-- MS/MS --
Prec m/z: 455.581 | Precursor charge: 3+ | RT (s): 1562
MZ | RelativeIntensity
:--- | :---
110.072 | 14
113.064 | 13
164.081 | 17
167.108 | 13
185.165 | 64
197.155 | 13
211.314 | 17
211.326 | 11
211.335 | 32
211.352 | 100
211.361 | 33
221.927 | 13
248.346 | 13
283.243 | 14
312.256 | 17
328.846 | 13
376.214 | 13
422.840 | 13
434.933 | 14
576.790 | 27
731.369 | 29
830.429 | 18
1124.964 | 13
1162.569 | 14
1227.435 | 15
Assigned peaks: 110.072 [immonium H]; 185.165 [a2]; 576.790 [y11^2+]; 731.369 [y6]; 830.429 [y7]
Best candidate: LVAGGHVDAEQLR
Confidence: probable, 90%
Mods: none
Molecular formula: C58H97N19O19
Intensity explained: 28%
Protein match: General secretion pathway protein E (gspE, Q55155)
Location: 26-38
Observed mass: 1363.721 Da
Order taken from the database: L1-V2, A3-H6, D8-R13

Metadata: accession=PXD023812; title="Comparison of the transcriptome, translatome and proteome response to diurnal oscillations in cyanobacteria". Organism(s): Synechocystis sp. PCC 6803 substr. GT-I. Sample conditions: strain: PCC 6803 substrain GT-I; material: cells; medium: BG-11; setting: turbidostat photobioreactor, artificial day-night light regime, 7% CO2. Proteolysis was carried out with trypsin. Precursors were fragmented using HCD; instrument: Q Exactive HF.